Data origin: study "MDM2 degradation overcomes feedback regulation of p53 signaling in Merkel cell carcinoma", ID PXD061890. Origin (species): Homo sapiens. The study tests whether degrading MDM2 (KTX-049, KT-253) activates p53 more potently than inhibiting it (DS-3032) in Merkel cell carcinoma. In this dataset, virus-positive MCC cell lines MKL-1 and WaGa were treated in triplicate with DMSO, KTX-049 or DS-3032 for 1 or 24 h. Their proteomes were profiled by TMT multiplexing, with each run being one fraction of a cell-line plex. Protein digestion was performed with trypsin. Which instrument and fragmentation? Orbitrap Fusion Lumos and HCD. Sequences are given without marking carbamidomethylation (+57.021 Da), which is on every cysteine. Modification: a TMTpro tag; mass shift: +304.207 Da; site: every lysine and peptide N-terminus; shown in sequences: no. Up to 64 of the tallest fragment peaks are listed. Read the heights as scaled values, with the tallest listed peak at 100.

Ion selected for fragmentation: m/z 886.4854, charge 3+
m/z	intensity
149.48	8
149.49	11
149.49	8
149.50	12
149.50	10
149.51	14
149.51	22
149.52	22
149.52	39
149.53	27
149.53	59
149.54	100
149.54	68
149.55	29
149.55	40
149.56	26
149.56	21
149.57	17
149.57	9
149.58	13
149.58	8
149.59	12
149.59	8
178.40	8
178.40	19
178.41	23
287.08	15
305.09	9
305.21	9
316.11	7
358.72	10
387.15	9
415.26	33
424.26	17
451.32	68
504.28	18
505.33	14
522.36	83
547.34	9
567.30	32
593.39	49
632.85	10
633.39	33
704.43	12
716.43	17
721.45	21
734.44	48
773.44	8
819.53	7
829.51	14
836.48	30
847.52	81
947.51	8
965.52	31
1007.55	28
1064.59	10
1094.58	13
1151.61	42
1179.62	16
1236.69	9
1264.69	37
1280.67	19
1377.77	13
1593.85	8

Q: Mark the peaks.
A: y1 +K = 451.32; y2 +A = 522.36; y3 +A = 593.39; y4 +Q = 721.45; y5 +D = 836.48; y6 +E = 965.52; y7 +V = 1064.59; y8 +D = 1179.62; y9 +T = 1280.67; b2 +SI = 505.33; b3 +Q = 633.39; b4 +T = 734.44; b5 +I = 847.52; b6 +C = 1007.55; b7 +S = 1094.58; b8 +G = 1151.61; b9 +L = 1264.69; b10 +L = 1377.77; b12 +TD = 1593.85; y4-NH3 = 704.43; y6-H2O = 947.51; b4-H2O = 716.43; b5-H2O = 829.51; a5 = 819.53; a9 = 1236.69; int. CSG-H2O = 287.08; int. CSG = 305.09; whole tag = 305.21

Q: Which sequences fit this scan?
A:
1. SIQTICSGLLTDVEDQAAK (99%)